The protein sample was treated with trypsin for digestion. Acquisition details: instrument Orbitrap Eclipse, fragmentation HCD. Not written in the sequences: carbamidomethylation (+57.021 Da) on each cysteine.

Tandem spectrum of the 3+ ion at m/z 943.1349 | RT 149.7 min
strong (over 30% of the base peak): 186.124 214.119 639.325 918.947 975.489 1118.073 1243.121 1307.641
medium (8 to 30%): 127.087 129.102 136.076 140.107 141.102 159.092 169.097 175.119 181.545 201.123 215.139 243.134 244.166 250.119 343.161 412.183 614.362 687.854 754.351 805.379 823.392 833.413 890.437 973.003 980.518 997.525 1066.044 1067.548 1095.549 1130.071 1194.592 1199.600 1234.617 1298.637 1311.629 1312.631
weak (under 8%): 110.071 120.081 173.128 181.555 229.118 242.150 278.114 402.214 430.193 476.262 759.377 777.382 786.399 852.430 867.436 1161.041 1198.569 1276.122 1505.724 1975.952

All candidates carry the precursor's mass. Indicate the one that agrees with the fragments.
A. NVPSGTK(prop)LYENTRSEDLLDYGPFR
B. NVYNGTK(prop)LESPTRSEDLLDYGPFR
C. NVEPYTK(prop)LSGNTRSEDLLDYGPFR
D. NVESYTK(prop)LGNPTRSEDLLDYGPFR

D
Ion types: b and y; matched: 10 for A, 11 for B, 13 for C and 20 for D.

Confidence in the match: 90%
Assigned peaks:
ion	m/z
F immonium	120.08
Y immonium	136.08
y1	175.12
a2	186.12
internal VE-CO	201.12
b2	214.12
internal VE	229.12
b3	343.16
y3-NH3	402.21
b4-H2O	412.18
b4	430.19
y4	476.26
y5	639.33
y6	754.35
y14++	833.41
y7	867.44
y15++	890.44
y16++	918.95
y17++	975.49
y8	980.52
y18++	1067.55
y9	1095.55
y19++	1118.07
y20++	1199.60
y21-NH3++	1234.62
y21++	1243.12
y22-H2O++	1298.64
y22++	1307.64
y11	1311.63
y11 13C	1312.63